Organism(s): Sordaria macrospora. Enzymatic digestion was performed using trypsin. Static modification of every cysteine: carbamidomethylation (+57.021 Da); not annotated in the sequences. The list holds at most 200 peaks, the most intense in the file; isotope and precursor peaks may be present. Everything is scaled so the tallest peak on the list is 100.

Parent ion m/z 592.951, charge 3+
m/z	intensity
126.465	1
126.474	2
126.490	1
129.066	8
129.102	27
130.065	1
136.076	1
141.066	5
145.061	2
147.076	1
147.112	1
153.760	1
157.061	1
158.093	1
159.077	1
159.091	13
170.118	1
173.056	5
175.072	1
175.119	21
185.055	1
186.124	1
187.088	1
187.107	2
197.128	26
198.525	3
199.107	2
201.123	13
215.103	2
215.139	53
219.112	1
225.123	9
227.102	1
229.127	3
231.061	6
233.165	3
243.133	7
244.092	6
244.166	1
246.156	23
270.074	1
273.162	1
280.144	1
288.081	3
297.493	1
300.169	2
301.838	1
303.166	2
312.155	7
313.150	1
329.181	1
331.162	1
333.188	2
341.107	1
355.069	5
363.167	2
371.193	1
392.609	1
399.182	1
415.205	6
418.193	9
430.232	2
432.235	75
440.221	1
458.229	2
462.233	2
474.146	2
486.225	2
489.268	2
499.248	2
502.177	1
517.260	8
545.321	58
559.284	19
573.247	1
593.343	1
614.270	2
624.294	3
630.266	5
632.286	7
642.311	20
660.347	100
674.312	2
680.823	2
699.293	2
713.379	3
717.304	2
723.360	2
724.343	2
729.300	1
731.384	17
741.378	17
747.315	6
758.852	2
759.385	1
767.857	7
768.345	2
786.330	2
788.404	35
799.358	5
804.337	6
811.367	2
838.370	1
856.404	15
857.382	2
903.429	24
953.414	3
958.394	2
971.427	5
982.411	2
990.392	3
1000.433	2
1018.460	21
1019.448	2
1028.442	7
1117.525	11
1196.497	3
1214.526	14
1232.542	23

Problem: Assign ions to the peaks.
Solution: 129.066: int. GA | 145.061: int. DG-CO | 147.076: int. SS-CO | 157.061: int. SS-H2O | 158.093: y1-NH3 | 159.091: W immonium | 173.056: int. DG | 175.072: int. SS | 175.119: y1 | 187.107: int. DV-CO | 201.123: int. LS | 215.103: int. DV | 215.139: a2 | 225.123: b2-H2O | 229.127: y2-NH3 | 231.061: int. DD | 243.133: b2 | 244.092: int. DGA | 246.156: y2 | 273.162: y4++ | 288.081: int. DDG | 300.169: int. LW | 303.166: int. SSK | 312.155: b3-H2O | 313.150: int. SKD-H2O | 331.162: int. SKD | 371.193: b7-H2O++ | 399.182: b4-H2O | 415.205: y3-NH3 | 418.193: int. SSKD | 430.232: int. SKDV | 432.235: y3 | 486.225: b9-H2O++ | 545.321: y4 | 642.311: b6-H2O | 660.347: y5 | 680.823: y12++ | 713.379: y6-H2O | 724.343: y13++ | 731.384: y6 | 741.378: b7-H2O | 758.852: y14-H2O++ | 759.385: b7 | 767.857: y14++ | 788.404: y7 | 856.404: b8-H2O | 857.382: b8-NH3 | 903.429: y8 | 971.427: b9-H2O | 1000.433: y9-H2O | 1018.460: y9 | 1028.442: b10-H2O | 1117.525: y10 | 1214.526: b12-H2O | 1232.542: b12

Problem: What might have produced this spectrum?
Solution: ELSSKDVDDGADLWAR (0.99)

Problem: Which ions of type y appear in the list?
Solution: y1, y2, y3, y4, y5, y6, y7, y8, y9, y10, y12, y13 and y14.